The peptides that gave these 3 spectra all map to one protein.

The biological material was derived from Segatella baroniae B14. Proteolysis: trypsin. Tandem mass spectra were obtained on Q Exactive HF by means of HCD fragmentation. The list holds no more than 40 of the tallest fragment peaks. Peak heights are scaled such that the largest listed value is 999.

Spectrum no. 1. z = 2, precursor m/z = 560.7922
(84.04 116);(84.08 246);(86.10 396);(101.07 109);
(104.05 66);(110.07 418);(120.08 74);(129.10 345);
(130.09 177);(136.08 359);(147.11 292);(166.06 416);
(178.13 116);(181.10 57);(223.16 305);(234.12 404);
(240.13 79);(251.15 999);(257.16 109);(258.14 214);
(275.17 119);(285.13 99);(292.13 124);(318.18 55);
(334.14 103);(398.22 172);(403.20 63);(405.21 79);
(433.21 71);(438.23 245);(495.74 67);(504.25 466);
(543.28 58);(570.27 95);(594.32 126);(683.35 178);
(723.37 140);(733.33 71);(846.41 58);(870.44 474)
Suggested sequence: LHFEGVYQK
Match confidence: high
Fragment assignments: 84.04 Imm-E-H2O; 84.08 Imm-K-NH3; 86.10 Imm-L/I; 101.07 Imm-Q; 110.07 Imm-H; 120.08 Imm-F; 129.10 y1-H2O; 130.09 y1-NH3; 136.08 Imm-Y; 147.11 y1; 223.16 a2; 251.15 b2; 257.16 y2-H2O; 258.14 y2-NH3; 275.17 y2; 285.13 int HF; 292.13 int YQ; 334.14 int FEG; 398.22 b3; 433.21 int FEGV; 438.23 y3; 495.74 y8-NH3++; 504.25 y8++; 594.32 y5; 683.35 b6; 723.37 y6; 846.41 b7; 870.44 y7

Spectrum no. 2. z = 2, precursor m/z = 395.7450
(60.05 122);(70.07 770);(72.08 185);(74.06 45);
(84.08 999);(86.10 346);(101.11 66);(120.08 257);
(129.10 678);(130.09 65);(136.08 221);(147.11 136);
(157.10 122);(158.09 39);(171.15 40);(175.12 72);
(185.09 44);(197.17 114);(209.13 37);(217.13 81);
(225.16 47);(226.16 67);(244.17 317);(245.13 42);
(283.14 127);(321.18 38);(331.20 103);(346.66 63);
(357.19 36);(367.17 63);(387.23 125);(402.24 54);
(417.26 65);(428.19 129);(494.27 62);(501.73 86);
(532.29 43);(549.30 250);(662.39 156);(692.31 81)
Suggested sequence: KLFASPK
Match confidence: high
Fragment assignments: 60.05 Imm-S; 70.07 Imm-P; 84.08 Imm-K-NH3; 86.10 Imm-L/I; 101.11 a1; 120.08 Imm-F; 129.10 y1-H2O; 130.09 y1-NH3; 147.11 y1; 157.10 int SP-CO; 185.09 int SP; 225.16 b2-NH3; 226.16 y2-H2O; 244.17 y2; 331.20 y3; 387.23 precursor-NH3++; 402.24 y4; 549.30 y5; 662.39 y6

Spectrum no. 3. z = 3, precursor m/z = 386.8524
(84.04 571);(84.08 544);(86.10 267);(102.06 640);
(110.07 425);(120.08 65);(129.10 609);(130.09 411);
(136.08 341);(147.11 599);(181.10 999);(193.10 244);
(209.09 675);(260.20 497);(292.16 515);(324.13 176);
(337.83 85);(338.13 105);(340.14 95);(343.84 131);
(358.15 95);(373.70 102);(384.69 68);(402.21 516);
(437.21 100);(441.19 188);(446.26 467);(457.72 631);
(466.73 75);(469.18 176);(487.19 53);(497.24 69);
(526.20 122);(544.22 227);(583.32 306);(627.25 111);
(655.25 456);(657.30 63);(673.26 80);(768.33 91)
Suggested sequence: EPEGYHGEIK
Match confidence: high
Fragment assignments: 84.04 Imm-E-H2O; 84.08 Imm-K-NH3; 86.10 Imm-L/I; 102.06 a1; 110.07 Imm-H; 129.10 y1-H2O; 130.09 y1-NH3; 136.08 Imm-Y; 147.11 y1; 209.09 b2-H2O; 260.20 y2; 292.16 y5++; 324.13 int HGE; 338.13 b3-H2O; 343.84 y9+++; 358.15 int GYH; 373.70 y6++; 402.21 y7++; 437.21 int HGEI; 446.26 y4; 457.72 y8-H2O++; 466.73 y8++; 487.19 int EGYH; 583.32 y5

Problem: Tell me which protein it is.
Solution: Glycosyl hydrolase, family 2 (PBR_0787, D8E0G2).

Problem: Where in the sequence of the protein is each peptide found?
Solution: KLFASPK (79-85), LHFEGVYQK (91-99), EPEGYHGEIK (568-577).

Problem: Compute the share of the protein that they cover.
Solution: A total of 26 of 769 residues (3%).